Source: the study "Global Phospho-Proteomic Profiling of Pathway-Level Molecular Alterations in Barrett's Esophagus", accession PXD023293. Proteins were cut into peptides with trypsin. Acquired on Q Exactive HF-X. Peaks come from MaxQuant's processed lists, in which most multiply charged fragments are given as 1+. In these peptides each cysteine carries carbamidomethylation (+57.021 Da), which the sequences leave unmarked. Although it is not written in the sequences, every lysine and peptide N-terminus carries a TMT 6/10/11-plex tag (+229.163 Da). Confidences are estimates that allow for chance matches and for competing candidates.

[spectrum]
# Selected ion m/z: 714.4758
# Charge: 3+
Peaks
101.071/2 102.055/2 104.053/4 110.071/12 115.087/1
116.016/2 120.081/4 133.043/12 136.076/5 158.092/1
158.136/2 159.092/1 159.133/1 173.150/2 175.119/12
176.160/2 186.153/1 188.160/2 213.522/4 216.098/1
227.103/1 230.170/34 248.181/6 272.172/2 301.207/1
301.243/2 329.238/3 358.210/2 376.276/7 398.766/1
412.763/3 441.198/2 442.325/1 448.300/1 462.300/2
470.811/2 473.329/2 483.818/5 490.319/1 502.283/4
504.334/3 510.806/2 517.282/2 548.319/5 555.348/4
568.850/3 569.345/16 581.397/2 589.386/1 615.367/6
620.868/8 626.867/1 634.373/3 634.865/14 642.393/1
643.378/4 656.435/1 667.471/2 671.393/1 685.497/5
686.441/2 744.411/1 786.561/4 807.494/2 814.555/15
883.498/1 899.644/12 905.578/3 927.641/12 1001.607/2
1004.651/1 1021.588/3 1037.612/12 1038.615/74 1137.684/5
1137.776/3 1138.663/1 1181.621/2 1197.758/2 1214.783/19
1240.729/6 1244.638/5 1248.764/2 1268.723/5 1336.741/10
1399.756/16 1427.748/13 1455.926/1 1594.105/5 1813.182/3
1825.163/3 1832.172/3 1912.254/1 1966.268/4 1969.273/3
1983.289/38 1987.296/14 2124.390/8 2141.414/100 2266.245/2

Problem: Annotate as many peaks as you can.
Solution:
- precursor, 2141.41
- tag ion, 230.17
- y8, 1214.78
- b3, 814.56
- a4, 899.64
- y1, 175.12
- b4, 927.64
- b8, 1594.11
- Imm-Y, 136.08
- y4, 548.32
- a3, 786.56
- b5-NH3++, 504.33
- b6, 1137.78
- b1, 329.24
- y11, 1813.18
- y5, 905.58
- Imm-Q, 101.07
- a1, 301.24
- y8-NH3, 1197.76
- y6, 1004.65
- y1-NH3, 158.09
- y10, 1455.93

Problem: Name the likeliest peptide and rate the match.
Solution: VKQLPLVKPYLR
Match confidence: 99%

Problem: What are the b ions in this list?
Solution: b1, b3, b4, b6 and b8.